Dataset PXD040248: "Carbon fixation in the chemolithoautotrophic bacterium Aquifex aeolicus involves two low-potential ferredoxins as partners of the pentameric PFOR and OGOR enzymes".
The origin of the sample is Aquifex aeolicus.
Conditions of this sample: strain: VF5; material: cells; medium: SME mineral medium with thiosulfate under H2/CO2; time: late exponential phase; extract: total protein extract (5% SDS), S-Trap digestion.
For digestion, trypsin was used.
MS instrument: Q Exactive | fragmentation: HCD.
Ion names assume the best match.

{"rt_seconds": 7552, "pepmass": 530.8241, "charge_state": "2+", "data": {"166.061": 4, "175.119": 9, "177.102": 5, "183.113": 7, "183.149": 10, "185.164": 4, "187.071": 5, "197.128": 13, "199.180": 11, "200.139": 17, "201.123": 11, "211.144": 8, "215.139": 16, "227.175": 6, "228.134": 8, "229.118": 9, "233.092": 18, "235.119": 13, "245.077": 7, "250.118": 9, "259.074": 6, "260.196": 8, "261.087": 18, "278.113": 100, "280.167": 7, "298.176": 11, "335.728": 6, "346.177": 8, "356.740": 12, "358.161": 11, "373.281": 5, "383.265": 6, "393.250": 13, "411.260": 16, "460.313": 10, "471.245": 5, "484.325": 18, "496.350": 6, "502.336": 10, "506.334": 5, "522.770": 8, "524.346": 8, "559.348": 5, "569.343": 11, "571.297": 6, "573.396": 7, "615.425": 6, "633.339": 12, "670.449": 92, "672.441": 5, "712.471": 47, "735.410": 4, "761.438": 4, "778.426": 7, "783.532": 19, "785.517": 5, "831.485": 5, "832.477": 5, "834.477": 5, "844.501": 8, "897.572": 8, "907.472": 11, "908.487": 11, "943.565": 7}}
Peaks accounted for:
260.196	y2 +LK
373.281	y3 +I
460.313	y4 +S
573.396	y5 +L
670.449	y6 +P
335.728	y6++
783.532	y7 +I
897.572	y8 +N
278.113	b2 +YN
383.265	y7-H2O++
261.087	b2-NH3
250.118	a2
280.167	internal-PLS-H2O
298.176	internal-PLS
411.260	internal-IPLS
524.346	internal-PLSIL
Top candidate: YNIPLSILK
Est. probability: 99%
Mods: none
Molecular formula: C51H85N11O13
Theoretical neutral mass: 1059.6328 Da
Mass error: +0.8 ppm
Intensity explained: 42%
Bond coverage: 7 of 8
Protein: Uncharacterized protein aq_1201 (aq_1201, O67257)
Observed mass: 1059.634 Da
Cleavage: one end was not made by the enzyme